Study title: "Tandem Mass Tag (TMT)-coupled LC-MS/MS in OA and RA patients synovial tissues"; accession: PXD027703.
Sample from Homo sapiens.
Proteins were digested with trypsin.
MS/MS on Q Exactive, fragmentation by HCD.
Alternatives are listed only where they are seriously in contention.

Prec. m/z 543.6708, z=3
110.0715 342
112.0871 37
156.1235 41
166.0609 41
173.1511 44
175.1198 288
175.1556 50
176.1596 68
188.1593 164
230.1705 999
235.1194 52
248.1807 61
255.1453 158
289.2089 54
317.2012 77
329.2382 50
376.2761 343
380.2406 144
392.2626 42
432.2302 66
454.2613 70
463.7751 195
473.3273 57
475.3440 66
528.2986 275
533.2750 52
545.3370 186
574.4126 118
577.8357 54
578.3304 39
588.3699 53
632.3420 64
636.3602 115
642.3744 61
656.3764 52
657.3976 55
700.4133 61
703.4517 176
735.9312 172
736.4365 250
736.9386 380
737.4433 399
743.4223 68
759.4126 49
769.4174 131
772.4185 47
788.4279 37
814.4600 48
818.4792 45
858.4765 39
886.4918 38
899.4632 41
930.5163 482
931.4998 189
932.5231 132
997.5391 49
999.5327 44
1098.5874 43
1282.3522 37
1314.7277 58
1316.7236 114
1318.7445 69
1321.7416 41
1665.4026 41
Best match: (+229.16)-SHK(+229.16)DEVVK(+229.16)
Posterior probability: 0.99
Lower-ranked matches: none
Modified residues: a TMT 6/10/11-plex tag on the N-terminus, a TMT 6/10/11-plex tag on K3 and a TMT 6/10/11-plex tag on K8; Chemical formula: C64[13C]12H128N15[15N]3O20; Theoretical neutral mass: 1627.9866 Da; Error: +2.4 ppm; Bond coverage: 7 of 7; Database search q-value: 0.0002; Source protein: Ras GTPase-activating-like protein IQGAP1 (IQGAP1, P46940); Neutral mass: 1627.991 Da; Residues the ladder does not order: none
Matched peaks:
110.0715 342 Imm-H
112.0871 37 unassigned
156.1235 41 unassigned
166.0609 41 unassigned
173.1511 44 unassigned
175.1198 288 unassigned
175.1556 50 unassigned
176.1596 68 unassigned
188.1593 164 unassigned
230.1705 999 intact tag
235.1194 52 unassigned
248.1807 61 unassigned
255.1453 158 unassigned
289.2089 54 a1+
317.2012 77 b1+
329.2382 50 unassigned
376.2761 343 y1+
380.2406 144 unassigned
392.2626 42 unassigned
432.2302 66 unassigned
454.2613 70 b2+
463.7751 195 b4++
473.3273 57 unassigned
475.3440 66 y2+
528.2986 275 b5++
533.2750 52 unassigned
545.3370 186 unassigned
574.4126 118 y3+
577.8357 54 b6++
578.3304 39 unassigned
588.3699 53 y6++
632.3420 64 unassigned
636.3602 115 unassigned
642.3744 61 unassigned
656.3764 52 unassigned
657.3976 55 unassigned
700.4133 61 unassigned
703.4517 176 y4+
735.9312 172 unassigned
736.4365 250 unassigned
736.9386 380 unassigned
737.4433 399 unassigned
743.4223 68 unassigned
759.4126 49 unassigned
769.4174 131 unassigned
772.4185 47 unassigned
788.4279 37 unassigned
814.4600 48 unassigned
818.4792 45 y5+
858.4765 39 unassigned
886.4918 38 unassigned
899.4632 41 unassigned
930.5163 482 unassigned
931.4998 189 unassigned
932.5231 132 unassigned
997.5391 49 unassigned
999.5327 44 unassigned
1098.5874 43 unassigned
1282.3522 37 unassigned
1314.7277 58 unassigned
1316.7236 114 unassigned
1318.7445 69 unassigned
1321.7416 41 unassigned
1665.4026 41 unassigned